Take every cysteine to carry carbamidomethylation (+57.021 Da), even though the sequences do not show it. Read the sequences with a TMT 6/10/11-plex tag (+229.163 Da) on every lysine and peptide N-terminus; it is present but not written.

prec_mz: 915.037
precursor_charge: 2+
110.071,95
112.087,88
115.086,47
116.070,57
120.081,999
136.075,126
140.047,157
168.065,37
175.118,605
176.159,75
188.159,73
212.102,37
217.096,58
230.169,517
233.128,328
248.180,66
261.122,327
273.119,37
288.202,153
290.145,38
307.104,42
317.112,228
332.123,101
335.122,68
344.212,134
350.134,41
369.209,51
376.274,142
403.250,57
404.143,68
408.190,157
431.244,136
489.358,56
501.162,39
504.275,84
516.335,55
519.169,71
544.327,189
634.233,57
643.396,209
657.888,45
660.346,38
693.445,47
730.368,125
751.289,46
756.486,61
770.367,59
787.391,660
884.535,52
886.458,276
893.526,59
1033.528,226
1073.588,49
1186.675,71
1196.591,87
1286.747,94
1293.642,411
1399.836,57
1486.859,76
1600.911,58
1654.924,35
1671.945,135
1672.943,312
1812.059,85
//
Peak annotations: immonium R-NH3 = 112.087, y1 = 175.118, tag ion = 230.169, y2-NH3 = 273.119, y2 = 290.145, b1 = 344.212, a2 = 403.250, b2 = 431.244, a3 = 516.335, b3 = 544.327, b4 = 643.396, b5 = 756.486, b6 = 884.535, y9 = 1073.588, y10 = 1186.675
Top hit: NSLVLQQTVTLIDR
How sure: 98%
Formula: C77[13C]4H142N21[15N]O25
Monoisotopic mass: 1828.0621 Da
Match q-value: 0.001
Protein: Tetratricopeptide repeat domain 21B (NEMVEDRAFT_v1g80474, A7RGG0)
Residues: 293-306
Species: Nematostella vectensis
Neutral mass: 1828.059 Da
Stretches of unproven order: Q7-I12

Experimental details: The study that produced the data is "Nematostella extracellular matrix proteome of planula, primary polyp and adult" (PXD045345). Material from Nematostella vectensis was analysed. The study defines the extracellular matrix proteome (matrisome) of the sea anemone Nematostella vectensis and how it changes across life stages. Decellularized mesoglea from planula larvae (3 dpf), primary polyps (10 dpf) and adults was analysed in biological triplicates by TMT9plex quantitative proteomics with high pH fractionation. Sample conditions: material: decellularized mesoglea (extracellular matrix). Protein digestion was performed with trypsin. Instrument | Q Exactive.